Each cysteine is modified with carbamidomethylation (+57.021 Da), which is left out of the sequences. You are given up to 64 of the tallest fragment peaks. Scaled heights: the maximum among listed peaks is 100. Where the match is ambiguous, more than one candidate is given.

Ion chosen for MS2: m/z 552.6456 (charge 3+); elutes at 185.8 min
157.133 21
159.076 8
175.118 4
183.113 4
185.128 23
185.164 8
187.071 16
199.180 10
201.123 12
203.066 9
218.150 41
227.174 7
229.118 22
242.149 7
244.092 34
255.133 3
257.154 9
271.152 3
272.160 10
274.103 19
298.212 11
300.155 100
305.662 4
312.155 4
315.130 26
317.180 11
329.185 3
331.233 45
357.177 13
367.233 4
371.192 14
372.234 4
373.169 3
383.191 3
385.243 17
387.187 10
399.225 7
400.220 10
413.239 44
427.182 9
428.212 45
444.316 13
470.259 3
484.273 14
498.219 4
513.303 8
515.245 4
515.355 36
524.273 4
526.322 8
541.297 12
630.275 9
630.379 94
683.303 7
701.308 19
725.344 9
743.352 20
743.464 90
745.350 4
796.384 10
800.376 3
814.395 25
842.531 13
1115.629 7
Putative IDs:
1. IADQISDAVLDAIIAK (prob. 99%)
Molecular formula: C73H126N18O25
Theoretical neutral mass: 1654.9142 Da
Mass error: +0.5 ppm
Matched intensity: 84%
Protein's organism: Pseudomonas aeruginosa
Measured neutral mass: 1654.915 Da
Peak labels: 300.155 (b3); 630.379 (y6); 743.464 (y7); 428.212 (b4); 331.233 (y3); 413.239 (int. LDAI); 218.150 (y2); 515.355 (y5); 244.092 (int. DQ); 315.130 (int. ADQ); 814.395 (b8); 185.128 (b2); 229.118 (int. LD); 157.133 (a2); 743.352 (b7); 274.103 (int. SDA); 187.071 (int. AD); 357.177 (int. DQI); 842.531 (y8); 444.316 (y4); 541.297 (b5); 201.123 (y2-NH3); 298.212 (int. AII); 387.187 (int. ISDA); 796.384 (b8-H2O); 400.220 (a4); 272.160 (a3); 199.180 (int. II-CO); 725.344 (b7-H2O); 203.066 (int. SD); 513.303 (a5); 159.076 (int. AD-CO); 227.174 (int. II); 242.149 (int. QI); 399.225 (int. DAVL); 1115.629 (y11); 524.273 (b5-NH3); 372.234 (y7²⁺); 373.169 (int. SDAV)

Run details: The sample comes from Pseudomonas aeruginosa PAO1. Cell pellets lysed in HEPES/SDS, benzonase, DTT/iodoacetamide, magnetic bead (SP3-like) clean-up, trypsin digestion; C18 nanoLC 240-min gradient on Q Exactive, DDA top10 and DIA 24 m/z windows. The sample: material: cells; medium: M9 minimal medium; time: 16 h (mid-log phase). Protein cleavage by trypsin. The peptides were measured on Q Exactive.